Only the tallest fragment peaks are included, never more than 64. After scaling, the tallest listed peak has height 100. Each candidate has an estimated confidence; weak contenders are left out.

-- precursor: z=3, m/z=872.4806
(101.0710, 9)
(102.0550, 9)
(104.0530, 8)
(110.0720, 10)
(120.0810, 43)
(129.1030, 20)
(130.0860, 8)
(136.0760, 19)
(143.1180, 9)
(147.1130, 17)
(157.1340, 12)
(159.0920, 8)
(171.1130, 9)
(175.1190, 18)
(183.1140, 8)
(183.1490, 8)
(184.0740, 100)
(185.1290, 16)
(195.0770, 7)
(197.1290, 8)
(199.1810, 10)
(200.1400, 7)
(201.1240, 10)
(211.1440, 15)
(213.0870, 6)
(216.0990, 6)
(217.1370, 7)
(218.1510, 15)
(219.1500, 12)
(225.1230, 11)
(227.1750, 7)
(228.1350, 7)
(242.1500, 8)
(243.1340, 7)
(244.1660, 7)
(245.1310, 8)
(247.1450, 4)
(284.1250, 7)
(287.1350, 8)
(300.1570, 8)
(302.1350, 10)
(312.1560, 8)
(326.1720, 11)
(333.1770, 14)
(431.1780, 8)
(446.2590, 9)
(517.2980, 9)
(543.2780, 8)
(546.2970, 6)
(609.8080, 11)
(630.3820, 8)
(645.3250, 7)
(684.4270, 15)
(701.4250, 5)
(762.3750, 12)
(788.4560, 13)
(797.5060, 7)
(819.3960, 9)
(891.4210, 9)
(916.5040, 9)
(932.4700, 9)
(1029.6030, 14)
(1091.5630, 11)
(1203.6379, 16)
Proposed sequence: AADKYNVGLSQAAIAIIQSALALDAK
Confidence: 99%
Precursor mass error: -5.0 ppm
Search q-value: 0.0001
Source protein: tRNA-splicing endonuclease (NCU02036, Q1K916)
Location: 497-522
Species: Neurospora crassa
Precursor neutral mass: 2614.420 Da
Fragment annotation: 147.1130 is y1, 218.1510 is y2, 333.1770 is y3, 446.2590 is y4, 517.2980 is y5, 630.3820 is y6, 701.4250 is y7, 788.4560 is y8, 916.5040 is y9, 1029.6030 is y10, 762.3750 is b7, 819.3960 is b8, 932.4700 is b9, 609.8080 is b12 2+, 645.3250 is b13 2+, 129.1030 is y1-H2O, 130.0860 is y1-NH3, 200.1400 is y2-H2O, 201.1240 is y2-NH3, 287.1350 is internal-SQA, 300.1570 is internal-ALD, 101.0710 is imm Q, 136.0760 is imm Y

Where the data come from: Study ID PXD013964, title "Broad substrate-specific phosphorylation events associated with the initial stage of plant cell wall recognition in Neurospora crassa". The specimen is from Neurospora crassa. The sample: strain: FGSC 2489; genotype: wild type; medium: Vogel's salts, pre-grown on 2% sucrose; treatment: cellobiose; dose: 0.5%; time: 2 minute. The peptides come from proteins digested with trypsin. Instrument = Q Exactive.